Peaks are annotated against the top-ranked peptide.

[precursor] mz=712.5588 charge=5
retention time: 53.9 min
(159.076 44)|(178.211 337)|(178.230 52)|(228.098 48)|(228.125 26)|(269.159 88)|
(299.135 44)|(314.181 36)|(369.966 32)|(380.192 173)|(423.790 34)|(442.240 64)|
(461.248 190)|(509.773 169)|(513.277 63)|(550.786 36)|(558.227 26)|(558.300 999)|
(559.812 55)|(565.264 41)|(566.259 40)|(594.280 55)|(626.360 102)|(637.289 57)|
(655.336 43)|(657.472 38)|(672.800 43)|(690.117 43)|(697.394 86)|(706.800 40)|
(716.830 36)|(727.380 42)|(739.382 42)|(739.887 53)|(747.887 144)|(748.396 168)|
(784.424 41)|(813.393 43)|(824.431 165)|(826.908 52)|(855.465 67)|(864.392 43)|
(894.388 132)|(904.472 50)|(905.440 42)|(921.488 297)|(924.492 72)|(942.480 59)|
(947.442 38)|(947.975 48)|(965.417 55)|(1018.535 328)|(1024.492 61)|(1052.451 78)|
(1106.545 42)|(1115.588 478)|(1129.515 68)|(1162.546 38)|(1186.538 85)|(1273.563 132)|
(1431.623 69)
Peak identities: 727.380 -> y6 | 824.431 -> y7 +P | 921.488 -> y8 +P | 461.248 -> y8^2 | 1018.535 -> y9 +P | 509.773 -> y9^2 | 1115.588 -> y10 +P | 558.300 -> y10^2 | 747.887 -> y14^2 | 442.240 -> b4 | 513.277 -> b5 +A | 626.360 -> b6 +I | 697.394 -> b7 +A | 784.424 -> b8 +S | 855.465 -> b9 +A | 550.786 -> b12^2 +SAS | 904.472 -> y8-NH3 | 739.382 -> y14-NH3^2 | 924.492 -> b10-H2O | 1024.492 -> b21-NH3^2 | 159.076 -> internal AS | 314.181 -> internal AK[GG] | 380.192 -> internal QPPG | 739.887 -> y14-NH3^2+i
Call: GAAK[GG]AIASASASASGPC[Carbamidomethyl]VHQQPPGQPPPPQLSSHR (fairly high)
Modifications: a diglycine remnant of ubiquitin on K4 and carbamidomethylation on C17; Theoretical neutral mass: 3557.7546 Da; Explained intensity: 62%; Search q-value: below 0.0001; Source protein: UDP-galactose translocator (SLC35A2, P78381); Order taken from the database: G1-K4, S10-S12, A13-Q21, P22-Q25, Q30-R35

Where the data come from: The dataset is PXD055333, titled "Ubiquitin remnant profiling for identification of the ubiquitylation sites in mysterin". Species sampled: Homo sapiens. Conditions of this sample: strain: HEK293T; material: cells; genotype: mysterin RZ finger mutant (H4509A) overexpression; extract: K-ε-GG ubiquitin remnant peptide enrichment. enzyme=trypsin. Mass spectrometer: Orbitrap Fusion Lumos. Fragmentation method: HCD.